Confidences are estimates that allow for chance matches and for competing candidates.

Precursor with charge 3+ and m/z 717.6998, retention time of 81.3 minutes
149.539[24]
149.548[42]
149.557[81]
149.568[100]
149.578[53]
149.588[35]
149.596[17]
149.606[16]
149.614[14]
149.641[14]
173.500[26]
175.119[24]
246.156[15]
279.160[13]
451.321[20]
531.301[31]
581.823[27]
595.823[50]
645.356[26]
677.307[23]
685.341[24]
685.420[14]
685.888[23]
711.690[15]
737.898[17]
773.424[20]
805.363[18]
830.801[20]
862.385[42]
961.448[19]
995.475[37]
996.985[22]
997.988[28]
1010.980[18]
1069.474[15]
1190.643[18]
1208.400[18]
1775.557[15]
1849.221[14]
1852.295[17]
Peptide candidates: {"(tmtpro)-RDVAVSEEVGQAAC(cam)EAR": 0.99}
Modifications: a TMTpro tag on the N-terminus and carbamidomethylation on C14
Elemental formula: C81[13C]7H148N26[15N]2O32S
Calculated monoisotopic mass: 2150.0711 Da
Precursor error: +3.0 ppm
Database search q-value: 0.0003
Species: Mus musculus
Annotated peaks: 595.823 -> b8(2+) | 862.385 -> y8 | 531.301 -> b7(2+) | 645.356 -> b9(2+) | 175.119 -> y1 | 677.307 -> y6 | 773.424 -> b12(2+) | 961.448 -> y9 | 1190.643 -> b8 | 805.363 -> y7 | 737.898 -> b11(2+) | 246.156 -> y2 | 711.690 -> parent-18(3+)

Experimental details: Derived from Mus musculus. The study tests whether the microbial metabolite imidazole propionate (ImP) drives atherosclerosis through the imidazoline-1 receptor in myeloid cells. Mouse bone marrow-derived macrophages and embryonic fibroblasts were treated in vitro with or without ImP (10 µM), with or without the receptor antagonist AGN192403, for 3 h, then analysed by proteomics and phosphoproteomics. Protease: trypsin. The fragmentation method was HCD, and the measurements were made on Orbitrap Fusion.